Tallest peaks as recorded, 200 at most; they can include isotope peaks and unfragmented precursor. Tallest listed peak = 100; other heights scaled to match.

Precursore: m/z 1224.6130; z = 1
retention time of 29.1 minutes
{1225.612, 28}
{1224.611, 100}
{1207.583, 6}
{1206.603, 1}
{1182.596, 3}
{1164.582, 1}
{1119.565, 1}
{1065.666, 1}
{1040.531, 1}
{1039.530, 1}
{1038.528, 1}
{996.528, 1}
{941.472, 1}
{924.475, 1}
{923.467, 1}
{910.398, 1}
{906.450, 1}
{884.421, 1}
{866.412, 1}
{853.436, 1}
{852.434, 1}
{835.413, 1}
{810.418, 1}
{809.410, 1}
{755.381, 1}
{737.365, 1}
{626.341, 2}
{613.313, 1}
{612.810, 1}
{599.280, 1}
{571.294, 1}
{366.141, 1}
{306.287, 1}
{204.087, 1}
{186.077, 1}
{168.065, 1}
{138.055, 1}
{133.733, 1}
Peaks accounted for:
626.34,y(5)
755.38,y(6) +E
884.42,y(7) +E
1040.53,y(8) +R
599.28,b(5)
852.43,b(7) +PR
923.47,b(8) +A
737.37,y(6)-H2O
866.41,y(7)-H2O
1119.57,y(9)-H2O
835.41,b(7)-NH3
906.45,b(8)-NH3
1206.60,precursor-H2O
1207.58,precursor-NH3
1224.61,precursor
853.44,b(7) iso1
924.48,b(8) iso1
1225.61,precursor iso1
Shortlist:
* SPREEPRAPW 99%
Elemental formula: C54H81N17O16 | Bonds covered: 6 of 9

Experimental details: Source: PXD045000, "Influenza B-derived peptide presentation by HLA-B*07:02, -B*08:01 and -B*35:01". organism=Homo sapiens. Sample conditions: strain: C1R.B*07:02; material: B-lymphoblastoid cells; genotype: transfected with HLA-B*07:02; treatment: uninfected; extract: HLA class I peptides immunopurified with W6/32 antibody; fraction: pool 5. The peptides under study were measured in the absence of a protease digestion step. Acquisition was done on Q Exactive.